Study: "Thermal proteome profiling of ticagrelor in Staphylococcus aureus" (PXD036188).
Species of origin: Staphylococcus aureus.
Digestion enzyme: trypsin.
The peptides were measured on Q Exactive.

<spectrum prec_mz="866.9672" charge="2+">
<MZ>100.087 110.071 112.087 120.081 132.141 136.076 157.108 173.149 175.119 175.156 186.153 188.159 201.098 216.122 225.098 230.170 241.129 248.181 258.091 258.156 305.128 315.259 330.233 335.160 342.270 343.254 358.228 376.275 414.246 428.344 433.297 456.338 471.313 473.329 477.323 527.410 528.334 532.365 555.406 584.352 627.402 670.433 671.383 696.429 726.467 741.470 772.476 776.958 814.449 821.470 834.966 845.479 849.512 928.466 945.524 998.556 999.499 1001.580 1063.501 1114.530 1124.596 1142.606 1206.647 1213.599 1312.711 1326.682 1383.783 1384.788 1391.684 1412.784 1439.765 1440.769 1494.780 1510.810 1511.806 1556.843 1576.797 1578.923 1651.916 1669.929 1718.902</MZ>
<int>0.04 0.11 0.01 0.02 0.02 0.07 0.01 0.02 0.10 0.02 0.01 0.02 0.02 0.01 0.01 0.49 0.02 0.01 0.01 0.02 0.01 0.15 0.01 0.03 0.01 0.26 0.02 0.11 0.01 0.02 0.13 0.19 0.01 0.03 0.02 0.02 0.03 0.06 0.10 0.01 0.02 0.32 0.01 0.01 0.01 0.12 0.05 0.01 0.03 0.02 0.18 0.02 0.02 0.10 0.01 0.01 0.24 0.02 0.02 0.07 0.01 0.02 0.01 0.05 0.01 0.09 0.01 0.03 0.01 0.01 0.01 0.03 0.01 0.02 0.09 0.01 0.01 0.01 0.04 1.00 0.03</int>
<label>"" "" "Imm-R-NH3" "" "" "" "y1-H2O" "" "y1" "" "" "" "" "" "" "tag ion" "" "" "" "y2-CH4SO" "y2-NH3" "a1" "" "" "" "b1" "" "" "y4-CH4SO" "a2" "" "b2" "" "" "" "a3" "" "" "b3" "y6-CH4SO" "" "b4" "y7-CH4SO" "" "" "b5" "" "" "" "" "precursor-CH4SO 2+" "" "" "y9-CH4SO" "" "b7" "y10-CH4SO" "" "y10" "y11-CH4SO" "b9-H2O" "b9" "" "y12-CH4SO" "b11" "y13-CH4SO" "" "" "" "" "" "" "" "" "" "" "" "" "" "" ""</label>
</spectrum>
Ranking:
1. (tmt)-ILVDAPC(cam)SGLGVM(ox)R - very high
Modifications: a TMT 6/10/11-plex tag on the N-terminus, carbamidomethylation on C7 and oxidation on M13 | Formula: C71[13C]4H130N19[15N]O22S2 | Calculated mass: 1731.9215 Da | Bonds covered: 9 of 13 | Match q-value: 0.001 | Measured neutral mass: 1731.920 Da